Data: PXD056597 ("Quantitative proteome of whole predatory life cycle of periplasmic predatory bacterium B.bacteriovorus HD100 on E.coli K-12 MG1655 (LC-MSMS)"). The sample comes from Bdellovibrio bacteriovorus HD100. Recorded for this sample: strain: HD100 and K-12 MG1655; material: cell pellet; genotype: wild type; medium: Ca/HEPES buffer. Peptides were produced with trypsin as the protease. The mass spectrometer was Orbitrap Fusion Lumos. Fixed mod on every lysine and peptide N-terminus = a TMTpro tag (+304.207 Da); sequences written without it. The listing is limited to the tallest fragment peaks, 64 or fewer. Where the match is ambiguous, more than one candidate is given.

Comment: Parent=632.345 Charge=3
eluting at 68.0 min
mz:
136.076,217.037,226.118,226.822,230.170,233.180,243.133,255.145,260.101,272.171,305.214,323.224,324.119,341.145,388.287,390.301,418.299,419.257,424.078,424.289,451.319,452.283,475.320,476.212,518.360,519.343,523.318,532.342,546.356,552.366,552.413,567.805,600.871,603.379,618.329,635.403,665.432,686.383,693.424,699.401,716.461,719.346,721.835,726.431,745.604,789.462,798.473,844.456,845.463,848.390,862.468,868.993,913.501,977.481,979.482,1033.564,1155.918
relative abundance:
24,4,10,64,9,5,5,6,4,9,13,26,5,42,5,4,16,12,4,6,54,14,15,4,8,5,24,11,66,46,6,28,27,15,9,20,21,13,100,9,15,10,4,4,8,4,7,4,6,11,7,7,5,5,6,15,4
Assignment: LGAFPQDYM[+15.9949]TK
Conf.: 0.99
Theoretical neutral mass: 1894.0156 Da | Explained intensity: 53% | Cleavages seen: 8 of 10 | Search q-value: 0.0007 | From protein: Putative regulator for granula-associated protein (Bd0223, Q6MR75) | Neutral mass: 1894.013 Da
Ions assigned:
- 451.319: y1
- 552.366: y2
- 699.401: y3
- 862.468: y4
- 418.299: b1
- 475.320: b2
- 546.356: b3
- 693.424: b4
- 1033.564: b7
- 635.403: y3-CH4SO
- 844.456: y4-H2O
- 390.301: a1
- 518.360: a3
- 665.432: a4
- 226.118: int(PQ)
- 341.145: int(PQD)
- 136.076: Imm-Y
- 305.214: intact tag